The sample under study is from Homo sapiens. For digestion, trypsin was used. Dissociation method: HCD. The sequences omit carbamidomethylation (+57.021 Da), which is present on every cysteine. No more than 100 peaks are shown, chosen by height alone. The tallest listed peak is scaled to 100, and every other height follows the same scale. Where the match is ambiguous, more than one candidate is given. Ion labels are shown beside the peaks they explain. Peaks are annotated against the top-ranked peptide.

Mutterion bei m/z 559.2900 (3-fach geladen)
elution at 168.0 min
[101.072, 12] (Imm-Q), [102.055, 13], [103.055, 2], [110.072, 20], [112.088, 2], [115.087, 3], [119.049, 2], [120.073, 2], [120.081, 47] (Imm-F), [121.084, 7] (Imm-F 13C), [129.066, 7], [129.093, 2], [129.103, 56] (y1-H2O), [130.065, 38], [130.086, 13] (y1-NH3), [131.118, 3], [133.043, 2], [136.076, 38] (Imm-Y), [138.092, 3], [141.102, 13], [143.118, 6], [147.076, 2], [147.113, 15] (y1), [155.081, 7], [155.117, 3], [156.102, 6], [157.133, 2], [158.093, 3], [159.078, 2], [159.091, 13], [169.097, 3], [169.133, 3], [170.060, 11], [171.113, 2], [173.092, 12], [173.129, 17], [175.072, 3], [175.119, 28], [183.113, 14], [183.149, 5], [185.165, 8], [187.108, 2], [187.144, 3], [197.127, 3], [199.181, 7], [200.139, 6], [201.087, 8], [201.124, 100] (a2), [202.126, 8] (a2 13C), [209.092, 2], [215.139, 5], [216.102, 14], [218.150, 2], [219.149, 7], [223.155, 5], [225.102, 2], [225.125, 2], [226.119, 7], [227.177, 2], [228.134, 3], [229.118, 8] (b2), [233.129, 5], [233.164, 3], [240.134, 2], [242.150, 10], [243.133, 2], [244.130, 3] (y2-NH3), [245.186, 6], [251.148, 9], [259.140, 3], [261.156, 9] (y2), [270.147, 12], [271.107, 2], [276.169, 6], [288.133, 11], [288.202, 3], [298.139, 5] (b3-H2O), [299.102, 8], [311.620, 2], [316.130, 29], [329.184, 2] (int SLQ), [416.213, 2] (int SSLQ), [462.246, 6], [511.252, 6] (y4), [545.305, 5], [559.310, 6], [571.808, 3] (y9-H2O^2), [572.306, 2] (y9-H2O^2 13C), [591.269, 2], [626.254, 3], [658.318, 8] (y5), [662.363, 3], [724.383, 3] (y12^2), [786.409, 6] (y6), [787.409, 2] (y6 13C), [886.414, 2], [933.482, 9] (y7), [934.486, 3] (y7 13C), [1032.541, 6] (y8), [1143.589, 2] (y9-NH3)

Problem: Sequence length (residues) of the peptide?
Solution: It contains 14 residues.

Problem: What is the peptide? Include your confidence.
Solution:
  DLSSLQVFKFSYNK | 90%

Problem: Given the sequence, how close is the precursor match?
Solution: The error is -8.1 ppm, given a calculated m/z of 559.2945.

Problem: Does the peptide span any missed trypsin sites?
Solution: 1, on the C-terminal side of K9.

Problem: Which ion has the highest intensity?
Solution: Peak m/z 201.124 -> a2: the first 2 residues (DL), charge 1+, minus CO.